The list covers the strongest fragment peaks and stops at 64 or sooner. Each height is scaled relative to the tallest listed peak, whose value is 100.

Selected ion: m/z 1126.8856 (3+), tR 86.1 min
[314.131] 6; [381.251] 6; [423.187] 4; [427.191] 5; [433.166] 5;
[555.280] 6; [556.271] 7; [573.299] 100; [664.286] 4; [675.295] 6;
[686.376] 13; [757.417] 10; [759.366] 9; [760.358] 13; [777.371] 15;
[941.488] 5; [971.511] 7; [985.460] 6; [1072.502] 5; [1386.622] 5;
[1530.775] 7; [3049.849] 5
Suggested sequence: EASYVNIPVIALC(+57.02)DTDSPTDFVDVAIPTNNK
Chance of being right: 60%
Neutral mass: 3377.635 Da
Assigned peaks:
573.299  y5
777.371  b7
686.376  y6
760.358  b7-NH3
757.417  y7
759.366  b7-H2O
971.511  y9
556.271  y5-NH3
1530.775  y14
555.280  y5-H2O
675.295  PTDFVD internal
314.131  PTD internal
433.166  b4-H2O
427.191  PTNN internal
664.286  b6

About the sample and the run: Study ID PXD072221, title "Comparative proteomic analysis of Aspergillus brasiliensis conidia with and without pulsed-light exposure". Material from Aspergillus brasiliensis CBS 101740 was analysed. Recorded for this sample: strain: CBS 101740; material: conidia; treatment: untreated control; dose: 0 J/cm2. Digestion enzyme: trypsin. Instrument for these spectra: Q Exactive HF.